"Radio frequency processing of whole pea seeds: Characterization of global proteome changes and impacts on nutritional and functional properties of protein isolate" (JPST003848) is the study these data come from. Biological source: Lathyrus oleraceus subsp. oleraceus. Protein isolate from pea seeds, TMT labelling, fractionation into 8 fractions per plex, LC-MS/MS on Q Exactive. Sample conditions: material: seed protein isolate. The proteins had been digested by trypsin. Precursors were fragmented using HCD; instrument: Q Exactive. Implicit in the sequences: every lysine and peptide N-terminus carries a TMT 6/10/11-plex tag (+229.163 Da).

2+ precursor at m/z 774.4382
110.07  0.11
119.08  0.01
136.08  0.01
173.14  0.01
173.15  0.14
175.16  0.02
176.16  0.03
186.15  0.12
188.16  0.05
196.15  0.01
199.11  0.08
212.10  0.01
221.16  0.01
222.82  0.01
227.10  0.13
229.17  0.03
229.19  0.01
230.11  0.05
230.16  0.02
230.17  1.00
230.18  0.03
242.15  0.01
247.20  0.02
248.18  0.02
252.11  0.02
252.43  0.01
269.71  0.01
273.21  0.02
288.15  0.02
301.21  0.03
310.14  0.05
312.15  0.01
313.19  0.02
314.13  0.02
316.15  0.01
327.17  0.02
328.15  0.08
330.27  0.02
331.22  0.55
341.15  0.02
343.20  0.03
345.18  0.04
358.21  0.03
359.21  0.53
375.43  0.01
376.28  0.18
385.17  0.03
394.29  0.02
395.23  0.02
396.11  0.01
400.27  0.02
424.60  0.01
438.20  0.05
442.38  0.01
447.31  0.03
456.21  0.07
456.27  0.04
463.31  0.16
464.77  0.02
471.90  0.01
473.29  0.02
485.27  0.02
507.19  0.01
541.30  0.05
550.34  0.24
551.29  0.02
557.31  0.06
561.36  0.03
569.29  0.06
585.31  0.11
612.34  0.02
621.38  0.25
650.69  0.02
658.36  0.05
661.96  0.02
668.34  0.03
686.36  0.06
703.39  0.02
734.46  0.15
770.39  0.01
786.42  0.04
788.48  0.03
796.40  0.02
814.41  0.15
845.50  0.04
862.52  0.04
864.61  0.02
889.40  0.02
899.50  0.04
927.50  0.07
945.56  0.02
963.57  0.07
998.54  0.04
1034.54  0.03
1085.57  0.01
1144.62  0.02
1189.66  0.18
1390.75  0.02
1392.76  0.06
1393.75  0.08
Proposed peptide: EPETQLASSK (prob. 0.99)
Chemical formula: C61[13C]8H116N14[15N]2O23
Calculated monoisotopic mass: 1546.8608 Da
Explained intensity: 73%
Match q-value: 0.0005
Residues whose order the peaks leave open: none
Fragment annotation: 199.11: internal PE-CO, 212.10: internal TQ-H2O, 227.10: internal PE, 230.11: internal TQ, 230.17: cleaved tag, 242.15: internal QL, 310.14: internal PET-H2O, 313.19: internal QLA, 328.15: internal PET, 331.22: a1, 343.20: internal TQL, 359.21: b1, 376.28: y1, 456.21: internal PETQ, 456.27: b2, 463.31: y2, 550.34: y3, 557.31: a3, 569.29: internal PETQL, 585.31: b3, 621.38: y4, 658.36: a4, 668.34: b4-H2O, 686.36: b4, 734.46: y5, 786.42: a5, 796.40: b5-H2O, 814.41: b5, 845.50: y6-NH3, 862.52: y6, 899.50: a6, 927.50: b6, 945.56: y7-H2O, 963.57: y7, 998.54: b7, 1085.57: b8, 1189.66: y9